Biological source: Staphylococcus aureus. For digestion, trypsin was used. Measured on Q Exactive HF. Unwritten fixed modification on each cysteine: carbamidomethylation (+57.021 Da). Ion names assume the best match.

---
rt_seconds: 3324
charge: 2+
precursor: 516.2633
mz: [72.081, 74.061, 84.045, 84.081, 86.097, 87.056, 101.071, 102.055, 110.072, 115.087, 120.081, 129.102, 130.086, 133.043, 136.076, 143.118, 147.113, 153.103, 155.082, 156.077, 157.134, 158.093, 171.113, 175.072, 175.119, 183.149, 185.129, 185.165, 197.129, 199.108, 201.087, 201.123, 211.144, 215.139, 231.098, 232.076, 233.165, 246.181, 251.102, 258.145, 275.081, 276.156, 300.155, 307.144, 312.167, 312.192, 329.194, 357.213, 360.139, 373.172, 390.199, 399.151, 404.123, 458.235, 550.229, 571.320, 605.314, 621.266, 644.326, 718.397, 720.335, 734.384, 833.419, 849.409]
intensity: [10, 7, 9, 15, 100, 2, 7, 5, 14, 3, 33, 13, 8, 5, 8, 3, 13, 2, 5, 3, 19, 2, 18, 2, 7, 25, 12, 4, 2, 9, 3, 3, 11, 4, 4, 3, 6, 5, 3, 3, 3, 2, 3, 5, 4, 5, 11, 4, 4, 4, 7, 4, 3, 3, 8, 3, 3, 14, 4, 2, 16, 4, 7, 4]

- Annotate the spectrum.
  147.113: y1 +K, 276.156: y2 +E, 390.199: y3 +N, 550.229: y4 +C, 621.266: y5 +A, 720.335: y6 +V, 833.419: y7 +I, 199.108: b2 +TP, 312.192: b3 +I, 129.102: y1-H2O, 130.086: y1-NH3, 258.145: y2-H2O, 373.172: y3-NH3, 74.061: a1, 171.113: a2, 183.149: int(PI-CO), 211.144: int(PI), 232.076: int(AC), 275.081: int(CN), 404.123: int(CNE), 72.081: immonium V, 84.045: immonium E-H2O, 84.081: immonium K-NH3, 86.097: immonium L/I, 87.056: immonium N, 102.055: immonium E, 133.043: immonium C(cam)

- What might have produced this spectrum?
    TPIVACNEK (99%)